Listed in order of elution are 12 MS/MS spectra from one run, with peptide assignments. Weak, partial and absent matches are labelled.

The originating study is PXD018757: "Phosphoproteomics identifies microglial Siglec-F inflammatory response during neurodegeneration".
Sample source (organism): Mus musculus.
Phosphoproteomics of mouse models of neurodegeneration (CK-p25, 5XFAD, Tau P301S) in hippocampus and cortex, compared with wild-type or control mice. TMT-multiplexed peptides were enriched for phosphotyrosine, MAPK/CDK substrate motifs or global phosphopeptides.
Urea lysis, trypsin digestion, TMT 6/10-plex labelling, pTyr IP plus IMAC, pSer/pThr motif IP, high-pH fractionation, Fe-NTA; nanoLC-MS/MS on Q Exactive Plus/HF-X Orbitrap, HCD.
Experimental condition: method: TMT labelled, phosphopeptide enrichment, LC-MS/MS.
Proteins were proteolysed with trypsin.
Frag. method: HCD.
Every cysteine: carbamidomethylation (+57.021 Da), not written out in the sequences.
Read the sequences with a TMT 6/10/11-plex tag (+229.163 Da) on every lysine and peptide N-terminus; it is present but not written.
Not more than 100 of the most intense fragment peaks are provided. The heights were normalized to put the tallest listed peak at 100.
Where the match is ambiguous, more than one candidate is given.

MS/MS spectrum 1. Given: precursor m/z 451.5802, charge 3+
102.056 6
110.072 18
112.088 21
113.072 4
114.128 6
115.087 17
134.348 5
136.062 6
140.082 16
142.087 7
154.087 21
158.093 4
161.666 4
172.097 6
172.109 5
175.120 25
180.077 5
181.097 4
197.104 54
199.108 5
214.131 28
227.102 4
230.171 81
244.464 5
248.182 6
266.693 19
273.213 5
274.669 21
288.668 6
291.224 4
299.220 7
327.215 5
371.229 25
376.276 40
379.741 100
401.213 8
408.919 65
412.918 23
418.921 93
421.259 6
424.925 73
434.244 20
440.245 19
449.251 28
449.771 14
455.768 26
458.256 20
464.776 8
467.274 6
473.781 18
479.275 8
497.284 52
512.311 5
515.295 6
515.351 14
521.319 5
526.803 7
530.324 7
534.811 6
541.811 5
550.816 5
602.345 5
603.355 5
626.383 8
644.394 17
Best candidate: no confident match

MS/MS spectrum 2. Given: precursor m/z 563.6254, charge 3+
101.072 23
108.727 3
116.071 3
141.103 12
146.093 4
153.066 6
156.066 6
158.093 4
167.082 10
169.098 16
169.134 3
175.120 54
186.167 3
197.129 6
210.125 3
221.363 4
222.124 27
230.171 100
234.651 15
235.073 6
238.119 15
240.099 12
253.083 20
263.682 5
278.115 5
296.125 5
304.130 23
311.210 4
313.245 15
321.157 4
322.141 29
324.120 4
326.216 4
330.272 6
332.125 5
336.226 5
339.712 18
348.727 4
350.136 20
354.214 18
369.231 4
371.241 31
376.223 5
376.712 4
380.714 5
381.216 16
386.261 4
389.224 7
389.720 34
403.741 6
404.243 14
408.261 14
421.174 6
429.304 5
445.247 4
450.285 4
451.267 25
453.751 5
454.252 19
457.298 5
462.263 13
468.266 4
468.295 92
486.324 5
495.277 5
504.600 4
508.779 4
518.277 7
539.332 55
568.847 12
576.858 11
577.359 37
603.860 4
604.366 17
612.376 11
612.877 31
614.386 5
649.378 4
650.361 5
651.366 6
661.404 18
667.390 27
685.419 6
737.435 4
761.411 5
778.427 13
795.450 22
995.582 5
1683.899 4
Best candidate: no confident match

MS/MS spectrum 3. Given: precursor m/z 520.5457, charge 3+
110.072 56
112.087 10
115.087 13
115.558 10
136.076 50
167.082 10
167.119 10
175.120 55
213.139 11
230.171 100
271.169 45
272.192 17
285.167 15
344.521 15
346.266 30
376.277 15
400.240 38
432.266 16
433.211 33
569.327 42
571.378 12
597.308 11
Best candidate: no reliable match

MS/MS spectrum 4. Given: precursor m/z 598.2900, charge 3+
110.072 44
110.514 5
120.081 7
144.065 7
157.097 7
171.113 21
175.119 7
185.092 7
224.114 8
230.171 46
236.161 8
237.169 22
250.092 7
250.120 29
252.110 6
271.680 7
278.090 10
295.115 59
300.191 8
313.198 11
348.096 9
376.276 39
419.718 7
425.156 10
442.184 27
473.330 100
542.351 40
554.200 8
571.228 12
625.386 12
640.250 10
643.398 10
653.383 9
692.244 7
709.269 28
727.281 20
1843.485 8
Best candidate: unidentified

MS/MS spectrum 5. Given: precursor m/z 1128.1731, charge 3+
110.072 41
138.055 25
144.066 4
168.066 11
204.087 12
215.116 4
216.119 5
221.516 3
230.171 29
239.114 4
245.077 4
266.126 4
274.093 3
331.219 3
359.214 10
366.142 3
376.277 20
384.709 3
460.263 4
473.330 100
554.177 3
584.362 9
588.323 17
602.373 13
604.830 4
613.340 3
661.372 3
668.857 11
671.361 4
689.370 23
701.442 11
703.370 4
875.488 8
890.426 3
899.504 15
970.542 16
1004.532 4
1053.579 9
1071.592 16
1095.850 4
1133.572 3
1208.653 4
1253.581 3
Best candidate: unknown

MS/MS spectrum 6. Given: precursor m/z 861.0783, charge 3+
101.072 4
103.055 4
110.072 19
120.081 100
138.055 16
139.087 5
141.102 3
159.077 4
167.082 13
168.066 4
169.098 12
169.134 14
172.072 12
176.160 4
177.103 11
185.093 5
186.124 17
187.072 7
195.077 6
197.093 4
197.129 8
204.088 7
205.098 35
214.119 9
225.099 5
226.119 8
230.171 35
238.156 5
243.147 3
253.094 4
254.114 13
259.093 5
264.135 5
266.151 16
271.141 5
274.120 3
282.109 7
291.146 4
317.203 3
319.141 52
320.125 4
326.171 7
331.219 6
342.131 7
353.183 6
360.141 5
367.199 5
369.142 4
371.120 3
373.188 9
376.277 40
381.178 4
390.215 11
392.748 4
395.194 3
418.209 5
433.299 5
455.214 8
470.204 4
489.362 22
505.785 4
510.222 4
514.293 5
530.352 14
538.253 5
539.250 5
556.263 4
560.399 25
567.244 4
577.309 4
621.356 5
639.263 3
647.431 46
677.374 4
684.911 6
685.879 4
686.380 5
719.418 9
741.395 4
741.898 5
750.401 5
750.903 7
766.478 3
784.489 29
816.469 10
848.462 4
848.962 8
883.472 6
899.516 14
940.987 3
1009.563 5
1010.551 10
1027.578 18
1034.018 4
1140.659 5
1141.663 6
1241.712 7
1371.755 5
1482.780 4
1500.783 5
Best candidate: no reliable match

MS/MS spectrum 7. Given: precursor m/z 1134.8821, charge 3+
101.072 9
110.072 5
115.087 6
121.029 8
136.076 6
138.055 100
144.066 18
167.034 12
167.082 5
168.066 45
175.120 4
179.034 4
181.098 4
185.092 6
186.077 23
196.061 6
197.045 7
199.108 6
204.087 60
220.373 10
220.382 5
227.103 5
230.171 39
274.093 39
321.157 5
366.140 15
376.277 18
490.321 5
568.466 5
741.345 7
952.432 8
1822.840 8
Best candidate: unassigned

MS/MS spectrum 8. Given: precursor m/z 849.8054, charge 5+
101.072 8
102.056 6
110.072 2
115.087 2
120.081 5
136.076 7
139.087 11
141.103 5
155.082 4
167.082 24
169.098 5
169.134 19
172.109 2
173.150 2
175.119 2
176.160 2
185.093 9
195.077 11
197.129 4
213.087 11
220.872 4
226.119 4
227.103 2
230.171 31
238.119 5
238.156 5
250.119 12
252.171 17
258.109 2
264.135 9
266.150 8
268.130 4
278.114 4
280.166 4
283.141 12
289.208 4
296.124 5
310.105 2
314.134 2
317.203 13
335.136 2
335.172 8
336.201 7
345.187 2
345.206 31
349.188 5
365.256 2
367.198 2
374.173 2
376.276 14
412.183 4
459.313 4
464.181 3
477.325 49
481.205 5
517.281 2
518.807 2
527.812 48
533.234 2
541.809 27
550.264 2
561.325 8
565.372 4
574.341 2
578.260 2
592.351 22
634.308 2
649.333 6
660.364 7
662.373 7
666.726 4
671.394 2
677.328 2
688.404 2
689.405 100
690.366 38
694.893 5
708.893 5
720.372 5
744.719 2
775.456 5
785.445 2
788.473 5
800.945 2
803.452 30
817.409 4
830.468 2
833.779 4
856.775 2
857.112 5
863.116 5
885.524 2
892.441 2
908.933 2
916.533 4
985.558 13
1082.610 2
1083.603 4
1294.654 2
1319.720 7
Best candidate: no reliable match

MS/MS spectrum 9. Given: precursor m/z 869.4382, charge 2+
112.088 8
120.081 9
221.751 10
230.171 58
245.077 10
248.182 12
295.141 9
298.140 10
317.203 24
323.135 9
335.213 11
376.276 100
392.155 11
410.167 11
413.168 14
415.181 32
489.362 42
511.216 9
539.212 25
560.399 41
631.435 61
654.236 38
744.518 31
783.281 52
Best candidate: unknown

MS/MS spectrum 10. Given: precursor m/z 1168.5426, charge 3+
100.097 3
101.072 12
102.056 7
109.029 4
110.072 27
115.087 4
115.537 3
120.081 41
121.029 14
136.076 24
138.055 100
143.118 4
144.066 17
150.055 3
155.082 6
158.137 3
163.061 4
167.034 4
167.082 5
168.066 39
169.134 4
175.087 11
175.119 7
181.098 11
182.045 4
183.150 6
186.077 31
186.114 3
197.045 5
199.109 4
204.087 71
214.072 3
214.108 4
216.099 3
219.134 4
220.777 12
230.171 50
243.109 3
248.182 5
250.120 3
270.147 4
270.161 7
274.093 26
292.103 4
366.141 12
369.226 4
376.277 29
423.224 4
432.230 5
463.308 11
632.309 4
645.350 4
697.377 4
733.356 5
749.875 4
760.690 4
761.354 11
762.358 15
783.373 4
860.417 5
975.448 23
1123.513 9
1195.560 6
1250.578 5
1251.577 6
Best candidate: unknown

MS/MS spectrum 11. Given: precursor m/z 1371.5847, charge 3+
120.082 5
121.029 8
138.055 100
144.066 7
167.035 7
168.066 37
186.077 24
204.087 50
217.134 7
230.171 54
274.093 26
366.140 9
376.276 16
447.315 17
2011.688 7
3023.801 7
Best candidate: no confident match

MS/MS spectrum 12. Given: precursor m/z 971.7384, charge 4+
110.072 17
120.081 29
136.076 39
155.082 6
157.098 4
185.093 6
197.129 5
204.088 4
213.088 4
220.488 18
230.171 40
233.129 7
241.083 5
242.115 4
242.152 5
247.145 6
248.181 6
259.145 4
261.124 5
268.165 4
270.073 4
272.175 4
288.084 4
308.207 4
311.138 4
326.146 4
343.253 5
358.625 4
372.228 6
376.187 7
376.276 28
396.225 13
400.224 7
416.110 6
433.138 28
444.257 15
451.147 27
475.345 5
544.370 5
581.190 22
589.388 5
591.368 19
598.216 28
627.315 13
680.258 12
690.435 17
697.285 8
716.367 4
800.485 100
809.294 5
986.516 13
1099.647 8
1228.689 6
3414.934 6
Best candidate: not identified